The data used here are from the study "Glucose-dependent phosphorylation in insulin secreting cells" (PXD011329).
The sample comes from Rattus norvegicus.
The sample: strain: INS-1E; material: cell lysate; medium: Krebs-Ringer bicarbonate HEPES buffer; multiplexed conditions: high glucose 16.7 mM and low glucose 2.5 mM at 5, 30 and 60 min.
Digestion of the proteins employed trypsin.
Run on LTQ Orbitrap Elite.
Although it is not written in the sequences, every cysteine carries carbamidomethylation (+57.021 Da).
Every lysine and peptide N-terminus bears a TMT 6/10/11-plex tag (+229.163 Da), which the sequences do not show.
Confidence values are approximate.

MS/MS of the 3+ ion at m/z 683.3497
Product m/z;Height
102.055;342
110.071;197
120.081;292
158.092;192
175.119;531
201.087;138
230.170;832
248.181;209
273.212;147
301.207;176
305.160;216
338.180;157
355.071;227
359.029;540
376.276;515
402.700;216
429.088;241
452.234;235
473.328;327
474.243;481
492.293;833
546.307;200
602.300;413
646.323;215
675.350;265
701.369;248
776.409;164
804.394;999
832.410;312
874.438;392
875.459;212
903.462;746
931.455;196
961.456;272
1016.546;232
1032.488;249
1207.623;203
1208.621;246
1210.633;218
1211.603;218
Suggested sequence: TSQEEVLAEMVQGQNR (0.99)
Calculated monoisotopic mass: 2047.0207 Da; Bonds covered: 11 of 15; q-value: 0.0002; Residues the ladder does not order: T1-Q3, G13-N15
Labelled peaks:
- 175.119: y_1
- 474.243: y_4
- 602.300: y_5
- 701.369: y_6
- 832.410: y_7
- 961.456: y_8
- 1032.488: y_9
- 546.307: b_3
- 675.350: b_4
- 804.394: b_5
- 903.462: b_6
- 1016.546: b_7
- 158.092: y_1-NH3
- 102.055: immonium E
- 230.170: whole tag